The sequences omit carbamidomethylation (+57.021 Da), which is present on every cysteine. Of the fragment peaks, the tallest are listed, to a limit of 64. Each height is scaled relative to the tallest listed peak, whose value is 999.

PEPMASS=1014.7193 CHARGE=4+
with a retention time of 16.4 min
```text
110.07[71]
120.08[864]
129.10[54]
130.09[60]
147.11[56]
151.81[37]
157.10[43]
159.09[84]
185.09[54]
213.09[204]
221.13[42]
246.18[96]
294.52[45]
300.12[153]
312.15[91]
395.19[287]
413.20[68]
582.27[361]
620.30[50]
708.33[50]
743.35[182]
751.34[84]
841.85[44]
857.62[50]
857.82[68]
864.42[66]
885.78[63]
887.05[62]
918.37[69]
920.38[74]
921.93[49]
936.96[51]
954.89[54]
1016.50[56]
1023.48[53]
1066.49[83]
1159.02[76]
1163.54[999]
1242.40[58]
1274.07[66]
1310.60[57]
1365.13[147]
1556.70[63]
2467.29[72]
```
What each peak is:
147.11	y(1)
246.18	y(2)
620.30	y(5)
751.34	y(6)
864.42	y(7)
1066.49	y(9)
1163.54	y(10)
582.27	y(10)^2
1310.60	y(11)
743.35	b(6)
1556.70	b(14)
129.10	y(1)-H2O
130.09	y(1)-NH3
157.10	PS-CO internal
185.09	PS internal
213.09	PD internal
312.15	PDV internal
413.20	PDVT internal
120.08	imm(F)
159.09	imm(W)
Best hit: LPSRCEPPGTTCTVSGWGTTTSPDVTFPSDLMCVDVK
Chance of being right: 0.90
Precursor error: +1.5 ppm
Intensity explained: 67%
Bonds covered: 10 of 36
Organism: Homo sapiens
Neutral mass: 4054.848 Da
Stretches of unproven order: L1-E6, P7-V14, S15-T26, S29-D30, C33-D35

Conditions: The origin of the sample is Homo sapiens. Development of a multiplex selected reaction monitoring assay for 15 human tissue kallikreins using synthetic heavy-labeled peptides. Performance was tested on several mass spectrometers and on seminal plasma, sweat and cervico-vaginal fluid. The protein sample was treated with trypsin for digestion. Precursors were fragmented using HCD.